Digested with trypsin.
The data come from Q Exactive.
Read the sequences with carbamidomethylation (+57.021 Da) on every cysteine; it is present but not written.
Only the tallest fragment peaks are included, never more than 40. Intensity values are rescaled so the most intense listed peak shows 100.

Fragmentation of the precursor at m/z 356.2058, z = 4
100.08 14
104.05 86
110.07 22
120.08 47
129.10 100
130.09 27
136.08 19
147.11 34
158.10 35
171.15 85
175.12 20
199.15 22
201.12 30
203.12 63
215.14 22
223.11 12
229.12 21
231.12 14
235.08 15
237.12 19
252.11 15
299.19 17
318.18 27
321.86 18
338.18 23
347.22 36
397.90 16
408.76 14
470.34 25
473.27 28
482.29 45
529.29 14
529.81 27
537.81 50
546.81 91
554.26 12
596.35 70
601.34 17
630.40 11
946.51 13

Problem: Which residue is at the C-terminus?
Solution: Residue: lysine (K).

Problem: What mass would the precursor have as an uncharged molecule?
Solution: First m/z − 1.00728, then × 4: 1420.794 Da.

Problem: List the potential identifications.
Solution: MVVEFKRTLGNK - 0.99

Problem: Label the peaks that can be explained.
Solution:
ion	m/z
y1	147.11
y3	318.18
y7++	408.76
y8++	482.29
y8+++	321.86
y9++	546.81
y10++	596.35
y10+++	397.90
b2	231.12
y1-H2O	129.10
y1-NH3	130.09
y9-H2O++	537.81
a2	203.12
int VV-CO	171.15
int VV	199.15
int VE-CO	201.12
int TL	215.14
int VE	229.12
immonium M	104.05
immonium F	120.08

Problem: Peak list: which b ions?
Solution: b2.